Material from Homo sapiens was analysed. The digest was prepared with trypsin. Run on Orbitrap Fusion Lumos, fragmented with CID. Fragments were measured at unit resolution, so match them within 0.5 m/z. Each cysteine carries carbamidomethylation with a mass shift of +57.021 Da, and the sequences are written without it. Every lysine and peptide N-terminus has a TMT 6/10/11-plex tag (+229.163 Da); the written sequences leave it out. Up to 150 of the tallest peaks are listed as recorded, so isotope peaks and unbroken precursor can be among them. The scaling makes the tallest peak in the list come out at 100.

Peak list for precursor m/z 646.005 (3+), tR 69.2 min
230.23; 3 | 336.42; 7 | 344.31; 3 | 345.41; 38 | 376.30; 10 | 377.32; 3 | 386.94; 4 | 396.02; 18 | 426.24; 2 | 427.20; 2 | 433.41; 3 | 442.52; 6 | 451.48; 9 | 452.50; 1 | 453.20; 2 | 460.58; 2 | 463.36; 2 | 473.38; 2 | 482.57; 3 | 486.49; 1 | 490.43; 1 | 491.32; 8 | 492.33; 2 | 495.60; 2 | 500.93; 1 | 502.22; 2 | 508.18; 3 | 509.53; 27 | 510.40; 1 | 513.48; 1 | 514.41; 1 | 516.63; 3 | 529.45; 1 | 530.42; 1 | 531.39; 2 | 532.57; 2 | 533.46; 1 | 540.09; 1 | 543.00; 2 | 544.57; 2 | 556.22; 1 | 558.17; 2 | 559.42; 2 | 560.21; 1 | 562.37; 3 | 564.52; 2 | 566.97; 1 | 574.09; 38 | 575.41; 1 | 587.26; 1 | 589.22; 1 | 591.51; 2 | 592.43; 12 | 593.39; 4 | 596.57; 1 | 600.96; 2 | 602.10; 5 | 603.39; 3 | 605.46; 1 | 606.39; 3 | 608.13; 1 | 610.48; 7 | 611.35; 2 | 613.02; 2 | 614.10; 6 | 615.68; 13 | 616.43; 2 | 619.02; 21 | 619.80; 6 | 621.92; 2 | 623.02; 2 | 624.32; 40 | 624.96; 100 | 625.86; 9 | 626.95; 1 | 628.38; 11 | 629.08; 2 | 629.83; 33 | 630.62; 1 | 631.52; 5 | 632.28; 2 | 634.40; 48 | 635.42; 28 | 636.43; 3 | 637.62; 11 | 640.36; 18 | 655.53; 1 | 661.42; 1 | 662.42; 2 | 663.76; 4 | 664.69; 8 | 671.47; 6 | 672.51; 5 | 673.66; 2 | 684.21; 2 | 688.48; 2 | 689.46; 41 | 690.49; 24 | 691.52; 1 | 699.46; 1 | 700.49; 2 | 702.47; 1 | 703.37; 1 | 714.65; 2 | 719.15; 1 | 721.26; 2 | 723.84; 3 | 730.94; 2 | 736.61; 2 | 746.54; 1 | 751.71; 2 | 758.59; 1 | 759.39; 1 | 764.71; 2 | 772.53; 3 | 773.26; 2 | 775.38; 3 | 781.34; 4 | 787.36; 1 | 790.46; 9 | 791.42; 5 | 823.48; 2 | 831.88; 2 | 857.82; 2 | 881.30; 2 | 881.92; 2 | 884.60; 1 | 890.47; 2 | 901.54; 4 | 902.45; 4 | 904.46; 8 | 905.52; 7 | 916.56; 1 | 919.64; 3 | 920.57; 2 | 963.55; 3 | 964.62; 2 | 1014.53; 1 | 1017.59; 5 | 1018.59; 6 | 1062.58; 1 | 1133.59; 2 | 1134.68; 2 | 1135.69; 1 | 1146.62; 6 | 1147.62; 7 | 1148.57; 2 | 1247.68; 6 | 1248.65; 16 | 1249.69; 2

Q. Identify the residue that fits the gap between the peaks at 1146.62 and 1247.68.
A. Peak-to-peak difference 101.06; matches threonine (T), residue mass 101.05.

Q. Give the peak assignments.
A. {"345.41": "y4++", "376.30": "y1", "377.32": "y1 M+1", "396.02": "y5++", "426.24": "b2", "451.48": "y6-H2O++", "491.32": "y2", "492.33": "y2 M+1", "509.53": "b7++", "574.09": "b8++", "592.43": "y3", "593.39": "y3 M+1", "624.32": "b9++", "628.38": "b4", "640.36": "p-H2O+++", "671.47": "y4-H2O", "689.46": "y4", "690.49": "y4 M+1", "775.38": "b5", "790.46": "y5", "791.42": "y5 M+1", "901.54": "y6-H2O", "904.46": "b6", "919.64": "y6", "920.57": "y6 M+1", "1017.59": "b7", "1146.62": "b8", "1247.68": "b9"}

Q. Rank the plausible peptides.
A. PVSDM(ox)ELETPTDK
ID confidence: 0.99